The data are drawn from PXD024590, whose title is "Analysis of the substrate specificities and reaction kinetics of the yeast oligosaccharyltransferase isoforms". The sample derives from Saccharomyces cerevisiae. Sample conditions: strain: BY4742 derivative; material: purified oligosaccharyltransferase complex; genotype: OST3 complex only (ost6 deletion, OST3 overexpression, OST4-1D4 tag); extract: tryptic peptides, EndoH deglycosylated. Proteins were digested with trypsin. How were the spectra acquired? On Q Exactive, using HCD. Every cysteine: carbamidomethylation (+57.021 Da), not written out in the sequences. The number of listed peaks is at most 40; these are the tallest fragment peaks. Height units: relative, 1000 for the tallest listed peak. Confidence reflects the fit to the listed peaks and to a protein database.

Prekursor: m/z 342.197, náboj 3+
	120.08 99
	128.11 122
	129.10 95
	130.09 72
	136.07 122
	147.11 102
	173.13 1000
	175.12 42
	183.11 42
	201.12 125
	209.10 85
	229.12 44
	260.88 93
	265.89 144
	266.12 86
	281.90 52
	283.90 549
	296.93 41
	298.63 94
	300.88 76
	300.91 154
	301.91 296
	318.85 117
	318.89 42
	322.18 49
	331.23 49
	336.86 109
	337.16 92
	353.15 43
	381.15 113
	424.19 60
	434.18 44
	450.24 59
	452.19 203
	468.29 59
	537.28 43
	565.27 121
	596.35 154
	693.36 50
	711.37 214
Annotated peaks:
ion	m/z
a2	173.13
y7	711.37
y6	596.35
b2	201.12
internal DGAH	381.15
y1	147.11
y1-H2O	129.10
internal GAHA	337.16
internal GAH	266.12
y1-NH3	130.09
y4	468.29
y7-H2O	693.36
y3	331.23
internal HAL	322.18
b2-H2O	183.11
Candidate sequences:
1) SIIDGAHALK - high
Calculated monoisotopic mass: 1023.5713 Da; Intensity explained: 45%; From protein: Altered inheritance of mitochondria protein 6 (AIM6, Q07716); Measured neutral mass: 1023.569 Da; Order taken from the database: S1-I2, G5-A6, A8-L9